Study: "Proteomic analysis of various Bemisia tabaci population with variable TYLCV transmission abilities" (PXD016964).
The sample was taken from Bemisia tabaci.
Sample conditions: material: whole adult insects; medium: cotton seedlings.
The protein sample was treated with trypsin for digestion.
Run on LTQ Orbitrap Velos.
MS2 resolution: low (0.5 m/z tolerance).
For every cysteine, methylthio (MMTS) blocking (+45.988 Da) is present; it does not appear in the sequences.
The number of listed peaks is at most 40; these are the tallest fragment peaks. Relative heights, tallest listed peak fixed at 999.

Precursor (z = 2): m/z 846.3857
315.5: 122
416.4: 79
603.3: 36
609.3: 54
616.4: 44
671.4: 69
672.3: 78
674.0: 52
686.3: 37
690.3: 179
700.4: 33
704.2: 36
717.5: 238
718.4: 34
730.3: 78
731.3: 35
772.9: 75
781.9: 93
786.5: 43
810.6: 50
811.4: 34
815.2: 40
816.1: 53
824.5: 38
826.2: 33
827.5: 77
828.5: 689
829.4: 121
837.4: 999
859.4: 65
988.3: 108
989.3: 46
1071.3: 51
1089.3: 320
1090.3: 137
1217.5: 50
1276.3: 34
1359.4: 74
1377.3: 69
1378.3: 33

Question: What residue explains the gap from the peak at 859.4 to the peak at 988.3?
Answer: For a gap of 128.9, the match is glutamate (E), with residue mass 129.0.

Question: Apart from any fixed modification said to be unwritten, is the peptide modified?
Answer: None.

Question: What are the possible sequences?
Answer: EESEKTEENAETPAK
Match probability: 0.99

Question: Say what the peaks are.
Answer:
* 315.5 = y3
* 603.3 = b5
* 609.3 = y11^2
* 616.4 = y6
* 686.3 = b6-18
* 704.2 = b6
* 717.5 = y13^2
* 730.3 = y7
* 731.3 = y7 isotope
* 781.9 = y14^2
* 815.2 = b7-18
* 816.1 = b7-17
* 837.4 = p-18^2
* 859.4 = y8
* 988.3 = y9
* 989.3 = y9 isotope
* 1071.3 = y10-18
* 1089.3 = y10
* 1090.3 = y10 isotope
* 1217.5 = y11
* 1276.3 = b11
* 1359.4 = b12-18
* 1377.3 = b12
* 1378.3 = b12 isotope

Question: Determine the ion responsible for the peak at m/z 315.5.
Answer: The peak at m/z 315.5 is the ion y3, which here means the last 3 residues (PAK), charge 1+.

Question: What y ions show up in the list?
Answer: y3, y6, y7, y8, y9, y10, y11, y13 and y14.

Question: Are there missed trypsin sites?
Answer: The count is 1, after K5.

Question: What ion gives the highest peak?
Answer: The annotation at m/z 837.4 is p-18^2, which stands for the whole peptide after loss of water.